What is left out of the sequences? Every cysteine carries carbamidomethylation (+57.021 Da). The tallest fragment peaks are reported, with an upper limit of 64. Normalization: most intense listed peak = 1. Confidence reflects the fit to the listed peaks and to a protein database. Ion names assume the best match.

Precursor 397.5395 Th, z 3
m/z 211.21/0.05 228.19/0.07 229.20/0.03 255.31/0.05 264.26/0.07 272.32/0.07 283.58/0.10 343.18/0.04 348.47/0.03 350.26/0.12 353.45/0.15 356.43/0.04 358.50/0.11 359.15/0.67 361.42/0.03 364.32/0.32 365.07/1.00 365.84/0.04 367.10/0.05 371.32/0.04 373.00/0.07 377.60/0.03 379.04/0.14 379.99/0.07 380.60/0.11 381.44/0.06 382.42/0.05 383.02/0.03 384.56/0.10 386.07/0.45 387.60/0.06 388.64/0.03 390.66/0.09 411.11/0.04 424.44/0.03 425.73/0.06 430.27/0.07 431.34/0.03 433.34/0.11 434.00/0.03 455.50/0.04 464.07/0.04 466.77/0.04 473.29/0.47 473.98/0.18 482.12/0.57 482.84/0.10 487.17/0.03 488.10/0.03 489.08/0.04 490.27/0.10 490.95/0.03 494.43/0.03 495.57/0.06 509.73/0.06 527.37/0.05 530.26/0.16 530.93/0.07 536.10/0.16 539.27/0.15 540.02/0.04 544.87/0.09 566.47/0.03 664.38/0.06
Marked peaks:
- 430.27: y4
- 527.37: y5
- 482.12: y8^2+
- 539.27: y9^2+
- 228.19: b2
- 664.38: b5
- 433.34: y8-H3PO4^2+
- 490.27: y9-H3PO4^2+
- 530.26: y9-H2O^2+
- 283.58: b5-H3PO4^2+
- 365.07: prec-H3PO4^3+
Candidates, best first:
1. LNLRS(+79.97)PGTPR 99%
Modified residues: phosphorylation on S5 | Elemental formula: C47H84N17O17P | Theoretical neutral mass: 1189.5969 Da | Matched intensity: 33% | Cleavages seen: 4 of 9 | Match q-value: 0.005 | Precursor neutral mass: 1189.597 Da

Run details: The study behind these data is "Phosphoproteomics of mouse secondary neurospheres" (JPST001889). The sample originates from Mus musculus. The study asks whether chitinase-like protein 3 (CHIL3), secreted by endothelial colony-forming cells, acts as a niche factor for neural stem cells. Mouse secondary neurospheres were cultured with recombinant CHIL3 or with control medium plus FGF-2 and EGF for 3 or 7 days, and their phosphoproteomes were compared by label-free nanoLC-MS/MS. Recorded for this sample: material: secondary neurospheres (neural stem cells). Proteins were cut into peptides with trypsin. Data acquired on LTQ Orbitrap. Low-resolution MS/MS; allow 0.5 m/z on fragment masses.